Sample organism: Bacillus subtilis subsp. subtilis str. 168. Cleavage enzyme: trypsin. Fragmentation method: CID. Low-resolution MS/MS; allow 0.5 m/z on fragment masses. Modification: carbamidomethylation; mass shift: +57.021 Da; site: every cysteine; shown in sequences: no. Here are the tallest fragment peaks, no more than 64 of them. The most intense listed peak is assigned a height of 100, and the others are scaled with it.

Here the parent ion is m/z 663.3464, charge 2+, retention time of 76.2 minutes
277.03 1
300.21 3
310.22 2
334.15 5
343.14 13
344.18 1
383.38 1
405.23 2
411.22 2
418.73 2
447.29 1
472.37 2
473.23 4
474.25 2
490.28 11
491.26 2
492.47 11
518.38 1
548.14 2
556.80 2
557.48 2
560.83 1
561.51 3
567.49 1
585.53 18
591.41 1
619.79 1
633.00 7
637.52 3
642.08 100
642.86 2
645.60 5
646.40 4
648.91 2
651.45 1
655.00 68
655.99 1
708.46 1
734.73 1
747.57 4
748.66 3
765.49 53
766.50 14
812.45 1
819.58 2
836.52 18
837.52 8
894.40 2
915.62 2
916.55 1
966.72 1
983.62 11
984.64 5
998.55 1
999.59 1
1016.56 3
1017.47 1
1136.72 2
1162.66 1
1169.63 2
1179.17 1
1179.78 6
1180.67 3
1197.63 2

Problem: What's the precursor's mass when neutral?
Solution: That works out to 1324.678 Da: (m/z − 1.00728) × 2.

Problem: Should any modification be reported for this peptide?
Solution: Yes, record carbamylation on the N-terminus.

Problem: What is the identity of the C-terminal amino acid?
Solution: Lysine, i.e. K.

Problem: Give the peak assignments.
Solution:
411.22 y3
765.49 y6
836.52 y7
418.73 y7²⁺
983.62 y8
492.47 y8²⁺
585.53 y10²⁺
343.14 b3
490.28 b4
561.51 b5
1016.56 b9
1179.78 b10
747.57 y6-H2O
473.23 b4-NH3
474.25 b4-NH3 M+1
491.26 b4 M+1
766.50 y6 M+1
837.52 y7 M+1
984.64 y8 M+1
1017.47 b9 M+1
1180.67 b10 M+1

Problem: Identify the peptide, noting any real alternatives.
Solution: {"(carb)-LGEFAPTRTYK": 0.90}

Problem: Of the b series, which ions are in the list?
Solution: b3, b4, b5, b9 and b10.